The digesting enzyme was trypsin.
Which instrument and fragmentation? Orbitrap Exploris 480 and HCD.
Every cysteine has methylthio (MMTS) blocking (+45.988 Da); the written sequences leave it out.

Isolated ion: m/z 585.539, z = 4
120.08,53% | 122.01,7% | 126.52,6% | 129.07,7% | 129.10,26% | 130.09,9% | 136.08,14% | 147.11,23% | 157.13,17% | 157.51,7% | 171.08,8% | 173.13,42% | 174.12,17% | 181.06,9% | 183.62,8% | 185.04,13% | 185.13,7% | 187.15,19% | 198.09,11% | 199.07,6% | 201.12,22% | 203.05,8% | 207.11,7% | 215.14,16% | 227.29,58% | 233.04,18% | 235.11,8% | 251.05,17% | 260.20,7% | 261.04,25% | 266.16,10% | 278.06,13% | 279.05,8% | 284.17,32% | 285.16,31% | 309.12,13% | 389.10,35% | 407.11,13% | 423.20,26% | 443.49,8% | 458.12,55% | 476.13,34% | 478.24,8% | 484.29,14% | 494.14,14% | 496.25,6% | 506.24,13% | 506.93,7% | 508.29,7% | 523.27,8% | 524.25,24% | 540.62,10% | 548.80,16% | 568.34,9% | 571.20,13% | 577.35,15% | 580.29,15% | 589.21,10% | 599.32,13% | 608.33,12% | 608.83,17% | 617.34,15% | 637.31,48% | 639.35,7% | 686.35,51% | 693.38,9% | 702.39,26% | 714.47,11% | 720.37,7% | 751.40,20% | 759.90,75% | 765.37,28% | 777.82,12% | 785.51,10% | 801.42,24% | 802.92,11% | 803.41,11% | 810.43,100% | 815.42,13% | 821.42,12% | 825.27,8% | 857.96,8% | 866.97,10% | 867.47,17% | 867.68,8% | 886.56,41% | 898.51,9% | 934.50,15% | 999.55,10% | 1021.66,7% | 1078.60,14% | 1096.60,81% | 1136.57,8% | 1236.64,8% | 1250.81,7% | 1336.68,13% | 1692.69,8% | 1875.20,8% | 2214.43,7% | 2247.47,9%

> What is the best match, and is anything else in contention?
{"ECQSLLTN[Deamidated]GIHPTVISDSLHK": "99%"}

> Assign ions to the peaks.
129.10 (y1-H2O) | 130.09 (y1-NH3) | 147.11 (y1) | 173.13 (int. SL-CO) | 187.15 (int. LT-CO) | 201.12 (int. SL) | 215.14 (int. LT) | 251.05 (a2) | 261.04 (b2-H2O) | 266.16 (y2-H2O) | 278.06 (int. CQ) | 279.05 (b2) | 284.17 (y2) | 389.10 (b3-H2O) | 407.11 (b3) | 423.20 (int. N[Deamidated]GIH) | 476.13 (b4-H2O) | 484.29 (y4) | 494.14 (b4) | 506.93 (y14^3+) | 540.62 (y15^3+) | 548.80 (y10^2+) | 589.21 (b5-H2O) | 599.32 (y5) | 608.33 (y11-H2O^2+) | 608.83 (y11-H2O^2+ isotope) | 617.34 (y11^2+) | 686.35 (y6) | 693.38 (y13-H2O^2+) | 702.39 (y13^2+) | 759.90 (y14^2+) | 801.42 (y15-H2O^2+) | 810.43 (y15^2+) | 857.96 (y16-H2O^2+) | 866.97 (y16^2+) | 867.47 (y16^2+ isotope) | 898.51 (y8) | 999.55 (y9) | 1078.60 (y10-H2O) | 1096.60 (y10)

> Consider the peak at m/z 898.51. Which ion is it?
m/z: 898.51 | Ion: y8 | Description: the last 8 residues (VISDSLHK), charge 1+

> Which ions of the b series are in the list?
b2, b3 and b4.

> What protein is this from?
T-complex protein 1 subunit delta (CCT4, Q9LV21), residues 115 to 135; the same sequence is also encoded elsewhere (other genes: 1).

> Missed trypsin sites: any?
Zero missed sites.